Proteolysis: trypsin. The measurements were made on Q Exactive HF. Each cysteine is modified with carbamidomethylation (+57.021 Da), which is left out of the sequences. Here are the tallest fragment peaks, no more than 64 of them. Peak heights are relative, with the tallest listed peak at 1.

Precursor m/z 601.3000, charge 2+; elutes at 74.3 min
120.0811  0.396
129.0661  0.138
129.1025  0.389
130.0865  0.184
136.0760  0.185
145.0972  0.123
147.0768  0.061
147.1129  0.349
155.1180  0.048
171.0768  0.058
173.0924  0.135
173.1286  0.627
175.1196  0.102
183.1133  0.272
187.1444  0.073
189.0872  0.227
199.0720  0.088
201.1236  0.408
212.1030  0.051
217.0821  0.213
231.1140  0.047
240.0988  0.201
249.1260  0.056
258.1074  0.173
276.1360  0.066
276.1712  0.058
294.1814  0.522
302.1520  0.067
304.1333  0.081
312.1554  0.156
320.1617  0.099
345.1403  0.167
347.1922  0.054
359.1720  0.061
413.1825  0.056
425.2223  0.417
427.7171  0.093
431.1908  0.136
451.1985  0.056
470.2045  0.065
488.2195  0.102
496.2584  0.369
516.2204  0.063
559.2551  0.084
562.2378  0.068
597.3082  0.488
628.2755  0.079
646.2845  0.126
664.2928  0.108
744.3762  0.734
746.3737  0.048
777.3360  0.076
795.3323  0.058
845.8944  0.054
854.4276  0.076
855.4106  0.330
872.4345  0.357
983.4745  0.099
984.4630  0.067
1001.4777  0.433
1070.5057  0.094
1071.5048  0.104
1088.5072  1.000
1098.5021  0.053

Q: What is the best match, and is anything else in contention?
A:
1. ISEQFTAMFK, probability 0.99

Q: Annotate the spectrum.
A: {"147.1129": "y1", "294.1814": "y2", "425.2223": "y3", "496.2584": "y4", "597.3082": "y5", "744.3762": "y6", "872.4345": "y7", "1001.4777": "y8", "1088.5072": "y9", "201.1236": "b2", "129.1025": "y1-H2O", "130.0865": "y1-NH3", "276.1712": "y2-H2O", "854.4276": "y7-H2O", "855.4106": "y7-NH3", "427.7171": "y7-H2O++", "983.4745": "y8-H2O", "1070.5057": "y9-H2O", "183.1133": "b2-H2O", "312.1554": "b3-H2O", "173.1286": "a2", "145.0972": "TA-CO internal", "173.0924": "TA internal", "189.0872": "SE-CO internal", "199.0720": "SE-H2O internal", "217.0821": "SE internal", "231.1140": "FT-H2O internal", "240.0988": "EQ-H2O internal", "249.1260": "FT internal", "258.1074": "EQ internal", "276.1360": "QF internal", "302.1520": "FTA-H2O internal", "304.1333": "TAM internal", "320.1617": "FTA internal", "345.1403": "SEQ internal", "451.1985": "FTAM internal", "120.0811": "immonium F", "1071.5048": "y9-H2O 13C"}

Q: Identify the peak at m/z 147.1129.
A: The ion at m/z 147.1129 is y1, corresponding to the last residue (K), charge 1+.

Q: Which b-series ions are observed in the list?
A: b2.

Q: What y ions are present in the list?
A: y1, y2, y3, y4, y5, y6, y7, y8 and y9.